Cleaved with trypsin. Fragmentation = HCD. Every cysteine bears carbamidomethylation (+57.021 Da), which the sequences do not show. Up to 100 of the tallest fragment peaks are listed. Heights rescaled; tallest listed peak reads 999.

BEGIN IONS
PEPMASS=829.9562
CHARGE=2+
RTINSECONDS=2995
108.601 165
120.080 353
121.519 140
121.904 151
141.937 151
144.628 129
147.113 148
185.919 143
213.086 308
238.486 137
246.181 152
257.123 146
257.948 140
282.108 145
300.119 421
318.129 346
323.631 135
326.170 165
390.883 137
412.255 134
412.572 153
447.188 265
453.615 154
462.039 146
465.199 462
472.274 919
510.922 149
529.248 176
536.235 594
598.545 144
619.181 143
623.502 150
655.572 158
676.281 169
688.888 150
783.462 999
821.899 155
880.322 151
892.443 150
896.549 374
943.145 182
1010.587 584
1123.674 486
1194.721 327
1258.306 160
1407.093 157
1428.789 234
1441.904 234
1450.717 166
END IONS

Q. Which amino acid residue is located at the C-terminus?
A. It is lysine (K).

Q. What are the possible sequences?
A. (ac)-TSSFALNLPTLPEVK
Conf.: 0.99

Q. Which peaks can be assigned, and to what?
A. y(1) = 147.113; y(2) = 246.181; y(4) = 472.274; y(7) = 783.462; y(8) = 896.549; y(9) = 1010.587; y(10) = 1123.674; y(11) = 1194.721; y(13) = 1428.789; b(3) = 318.129; b(4) = 465.199; b(5) = 536.235; b(2)-H2O = 213.086; b(3)-H2O = 300.119; b(4)-H2O = 447.188; PEV internal = 326.170; ALNL internal = 412.255; immonium F = 120.080

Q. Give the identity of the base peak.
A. The peak at m/z 783.462 is the ion y(7), which here means the last 7 residues (PTLPEVK), charge 1+.

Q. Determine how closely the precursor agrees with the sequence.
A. The deviation from the calculated m/z of 829.9536 is +3.1 ppm.

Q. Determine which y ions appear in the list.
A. y1, y2, y4, y7, y8, y9, y10, y11 and y13.